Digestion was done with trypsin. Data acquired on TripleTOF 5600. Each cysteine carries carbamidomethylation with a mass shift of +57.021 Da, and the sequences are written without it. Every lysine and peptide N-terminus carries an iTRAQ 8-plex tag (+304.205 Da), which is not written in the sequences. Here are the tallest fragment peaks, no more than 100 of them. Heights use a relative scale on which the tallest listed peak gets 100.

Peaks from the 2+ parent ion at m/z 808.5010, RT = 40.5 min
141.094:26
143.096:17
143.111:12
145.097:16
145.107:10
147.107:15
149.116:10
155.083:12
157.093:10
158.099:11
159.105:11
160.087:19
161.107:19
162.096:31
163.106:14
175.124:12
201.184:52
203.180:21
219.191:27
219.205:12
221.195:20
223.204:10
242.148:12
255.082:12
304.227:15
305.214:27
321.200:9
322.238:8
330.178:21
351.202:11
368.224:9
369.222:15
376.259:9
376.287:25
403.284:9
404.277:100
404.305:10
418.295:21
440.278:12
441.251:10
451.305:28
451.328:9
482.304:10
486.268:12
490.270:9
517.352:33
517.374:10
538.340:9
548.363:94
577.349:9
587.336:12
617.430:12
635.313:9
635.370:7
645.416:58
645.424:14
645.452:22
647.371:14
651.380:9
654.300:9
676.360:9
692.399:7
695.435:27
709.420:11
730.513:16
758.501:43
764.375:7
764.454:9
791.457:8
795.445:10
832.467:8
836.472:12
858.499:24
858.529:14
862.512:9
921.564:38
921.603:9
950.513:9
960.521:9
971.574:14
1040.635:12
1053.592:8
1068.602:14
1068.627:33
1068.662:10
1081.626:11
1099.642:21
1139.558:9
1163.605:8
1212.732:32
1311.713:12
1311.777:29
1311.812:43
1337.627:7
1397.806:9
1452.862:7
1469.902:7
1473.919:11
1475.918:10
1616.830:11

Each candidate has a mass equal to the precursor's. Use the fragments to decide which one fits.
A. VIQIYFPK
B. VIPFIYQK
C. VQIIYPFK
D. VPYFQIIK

Best fit: A
The matched b and y ions number 12 for A, 4 for B, 8 for C and 2 for D.

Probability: 99%
Fragment ions: 376.287 a1; 404.277 b1; 517.374 b2; 548.363 y2; 617.430 a3; 645.424 b3; 695.435 y3; 730.513 a4; 758.501 b4; 858.499 y4; 921.564 b5; 971.574 y5; 1040.635 a6; 1068.627 b6; 1099.642 y6; 1212.732 y7